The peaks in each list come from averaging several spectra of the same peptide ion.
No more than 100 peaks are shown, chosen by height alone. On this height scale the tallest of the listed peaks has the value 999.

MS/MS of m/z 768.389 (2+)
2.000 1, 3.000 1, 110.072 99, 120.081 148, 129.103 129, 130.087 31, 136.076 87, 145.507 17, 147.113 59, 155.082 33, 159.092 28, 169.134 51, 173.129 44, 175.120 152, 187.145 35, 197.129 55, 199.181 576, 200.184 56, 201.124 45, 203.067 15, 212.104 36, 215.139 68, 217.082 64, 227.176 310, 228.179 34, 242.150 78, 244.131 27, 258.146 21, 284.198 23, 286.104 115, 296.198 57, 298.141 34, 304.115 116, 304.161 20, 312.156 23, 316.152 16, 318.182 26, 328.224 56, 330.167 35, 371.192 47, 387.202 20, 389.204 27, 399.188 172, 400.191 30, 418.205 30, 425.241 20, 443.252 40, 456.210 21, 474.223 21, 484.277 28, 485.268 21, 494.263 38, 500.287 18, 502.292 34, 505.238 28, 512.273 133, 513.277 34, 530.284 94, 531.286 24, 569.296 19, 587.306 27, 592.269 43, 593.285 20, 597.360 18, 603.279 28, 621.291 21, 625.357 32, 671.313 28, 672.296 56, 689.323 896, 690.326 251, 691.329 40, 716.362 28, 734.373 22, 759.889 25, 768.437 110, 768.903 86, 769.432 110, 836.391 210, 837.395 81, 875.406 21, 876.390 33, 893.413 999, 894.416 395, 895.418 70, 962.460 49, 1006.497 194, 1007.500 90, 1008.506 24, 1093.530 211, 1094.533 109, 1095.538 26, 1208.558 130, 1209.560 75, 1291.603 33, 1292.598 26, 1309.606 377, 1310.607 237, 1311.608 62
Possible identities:
  IITDSIGFPSSNER | very high, 99%
Chemical formula: C66H106N18O24; Intensity explained: 81%; Cleavages seen: 12 of 13; Stretches of unproven order: none
Peak assignments:
175.120,y1
304.161,y2
418.205,y3
505.238,y4
592.269,y5
689.323,y6
836.391,y7
893.413,y8
1006.497,y9
1093.530,y10
1208.558,y11
1309.606,y12
227.176,b2
328.224,b3
443.252,b4
530.284,b5
400.191,y3-H2O
671.313,y6-H2O
672.296,y6-NH3
875.406,y8-H2O
876.390,y8-NH3
1291.603,y12-H2O
425.241,b4-H2O
512.273,b5-H2O
625.357,b6-H2O
199.181,a2
502.292,a5
173.129,SI-CO internal
187.145,IT-CO internal
197.129,IT-H2O internal
201.124,SI internal
203.067,DS internal
215.139,IT internal
217.082,TD internal
258.146,SIG internal
286.104,TDS-H2O internal
298.141,DSI-H2O internal
304.115,TDS internal
312.156,ITD-H2O internal
316.152,DSI internal
318.182,IGF internal
330.167,ITD internal
120.081,Imm-F
200.184,a2 13C
228.179,b2 13C
513.277,b5-H2O 13C
531.286,b5 13C
690.326,y6 13C
691.329,y6 13C2
837.395,y7 13C
894.416,y8 13C
895.418,y8 13C2
1007.500,y9 13C
1008.506,y9 13C2
1094.533,y10 13C
1095.538,y10 13C2
1209.560,y11 13C
1292.598,y12-H2O 13C
1310.607,y12 13C
1311.608,y12 13C2

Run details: Sample origin: Escherichia coli. Which fragmentation method? HCD.